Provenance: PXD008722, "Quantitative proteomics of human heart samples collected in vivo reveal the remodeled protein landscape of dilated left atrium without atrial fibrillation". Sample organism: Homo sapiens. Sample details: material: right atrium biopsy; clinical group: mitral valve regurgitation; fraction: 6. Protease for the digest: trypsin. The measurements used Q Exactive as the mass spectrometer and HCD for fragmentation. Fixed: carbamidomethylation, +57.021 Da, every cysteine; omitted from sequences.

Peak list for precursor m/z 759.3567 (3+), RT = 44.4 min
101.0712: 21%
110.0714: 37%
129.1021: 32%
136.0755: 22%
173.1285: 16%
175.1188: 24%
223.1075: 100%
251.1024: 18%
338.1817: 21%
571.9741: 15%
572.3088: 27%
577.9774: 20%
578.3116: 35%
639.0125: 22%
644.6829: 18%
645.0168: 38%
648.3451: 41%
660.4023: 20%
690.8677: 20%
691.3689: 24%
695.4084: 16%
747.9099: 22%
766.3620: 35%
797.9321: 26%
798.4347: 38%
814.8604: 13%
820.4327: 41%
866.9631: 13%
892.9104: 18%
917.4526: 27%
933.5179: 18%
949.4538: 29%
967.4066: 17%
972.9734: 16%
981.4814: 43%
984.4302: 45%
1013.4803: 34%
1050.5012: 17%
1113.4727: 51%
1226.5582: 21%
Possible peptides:
  SYQLRPGTM(ox)IEW(diox)GNYWAR | 0.65
  SYQLRP(ox)GTMIEW(diox)GNYWAR | 0.20
The peaks do not settle the modification site.
Precursor neutral mass: 2275.048 Da
Ion assignments (top candidate):
101.0712: 21% = Imm-Q
110.0714: 37% = n/a
129.1021: 32% = n/a
136.0755: 22% = Imm-Y
173.1285: 16% = n/a
175.1188: 24% = y1
223.1075: 100% = a2
251.1024: 18% = b2
338.1817: 21% = n/a
571.9741: 15% = n/a
572.3088: 27% = n/a
577.9774: 20% = n/a
578.3116: 35% = n/a
639.0125: 22% = n/a
644.6829: 18% = n/a
645.0168: 38% = n/a
648.3451: 41% = b5
660.4023: 20% = n/a
690.8677: 20% = n/a
691.3689: 24% = n/a
695.4084: 16% = n/a
747.9099: 22% = n/a
766.3620: 35% = y6
797.9321: 26% = n/a
798.4347: 38% = n/a
814.8604: 13% = y13^2
820.4327: 41% = n/a
866.9631: 13% = n/a
892.9104: 18% = y14^2
917.4526: 27% = y15-CH4SO^2
933.5179: 18% = n/a
949.4538: 29% = y15^2
967.4066: 17% = y7-NH3
972.9734: 16% = n/a
981.4814: 43% = y16-CH4SO^2
984.4302: 45% = y7
1013.4803: 34% = y16^2
1050.5012: 17% = b9
1113.4727: 51% = y8
1226.5582: 21% = y9